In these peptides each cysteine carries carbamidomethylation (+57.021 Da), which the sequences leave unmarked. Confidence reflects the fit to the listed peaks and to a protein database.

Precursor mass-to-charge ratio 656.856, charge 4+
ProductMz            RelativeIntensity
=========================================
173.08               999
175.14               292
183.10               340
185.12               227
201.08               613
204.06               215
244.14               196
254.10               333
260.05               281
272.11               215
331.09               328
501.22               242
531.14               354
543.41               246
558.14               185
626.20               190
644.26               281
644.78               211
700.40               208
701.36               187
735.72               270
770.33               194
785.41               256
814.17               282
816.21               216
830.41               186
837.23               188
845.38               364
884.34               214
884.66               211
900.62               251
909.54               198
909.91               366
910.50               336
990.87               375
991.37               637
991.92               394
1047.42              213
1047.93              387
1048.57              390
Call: VTAMQLYECQLIDKTTLDKLLK (near certain)
Mods: only the fixed ones; Formula: C116H198N28O36S2; Calculated monoisotopic mass: 2623.3965 Da; Matched intensity: 51%; Bonds covered: 10 of 21; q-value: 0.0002; Protein: Desmoplakin (DSP, P15924); Residues: 1975-1996
Identified fragments: y2 = 260.05, y4 = 501.22, y7 = 830.41, y11^2+ = 644.78, y14^2+ = 845.38, y15^2+ = 909.91, y16^2+ = 991.37, y17^2+ = 1047.93, b2 = 201.08, b3 = 272.11, b5 = 531.14, y15-18^2+ = 900.62, b2-18 = 183.10, b3-18 = 254.10, b6-18 = 626.20, a2 = 173.08, a3 = 244.14

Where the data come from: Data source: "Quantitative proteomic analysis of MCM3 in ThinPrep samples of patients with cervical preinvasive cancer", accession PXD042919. The origin of the sample is Homo sapiens. Sample conditions: material: cervical cytology cells (ThinPrep liquid-based sample); method: Orbitrap Fusion Lumos, DDA. Protease used: trypsin. The fragment scans are low resolution (about ±0.5 m/z).